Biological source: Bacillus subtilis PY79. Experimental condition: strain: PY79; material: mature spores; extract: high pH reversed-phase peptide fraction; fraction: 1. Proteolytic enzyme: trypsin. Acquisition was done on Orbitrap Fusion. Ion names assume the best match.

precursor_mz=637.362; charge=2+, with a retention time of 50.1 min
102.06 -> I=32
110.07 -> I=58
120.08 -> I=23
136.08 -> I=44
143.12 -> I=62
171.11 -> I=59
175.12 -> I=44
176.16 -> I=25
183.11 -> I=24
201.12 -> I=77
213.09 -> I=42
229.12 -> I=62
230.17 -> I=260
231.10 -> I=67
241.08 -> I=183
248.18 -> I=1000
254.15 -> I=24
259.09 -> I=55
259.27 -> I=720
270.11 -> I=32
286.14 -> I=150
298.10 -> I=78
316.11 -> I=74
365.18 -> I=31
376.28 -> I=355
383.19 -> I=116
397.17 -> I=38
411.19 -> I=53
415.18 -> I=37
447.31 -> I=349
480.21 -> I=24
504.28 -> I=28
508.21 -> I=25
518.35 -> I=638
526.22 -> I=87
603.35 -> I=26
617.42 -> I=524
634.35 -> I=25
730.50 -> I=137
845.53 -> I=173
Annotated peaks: [(376.28, "y1 +K(+229.16)"), (447.31, "y2 +A"), (518.35, "y3 +A"), (617.42, "y4 +V"), (730.50, "y5 +I"), (845.53, "y6 +D"), (259.09, "b2 +EE"), (316.11, "b3 +G"), (241.08, "b2-H2O"), (298.10, "b3-H2O"), (411.19, "b4-H2O"), (526.22, "b5-H2O"), (102.06, "a1"), (231.10, "a2"), (143.12, "internal GL-CO"), (171.11, "internal GL"), (201.12, "internal LD-CO"), (229.12, "internal LD"), (286.14, "internal GLD"), (415.18, "internal EGLD"), (230.17, "intact tag")]
Likeliest peptide: EEGLDIVAAK(+229.16) 99%
Theoretical neutral mass: 1272.7128 Da; Taxon: Bacillus subtilis; Order not fixed by the main ion series: none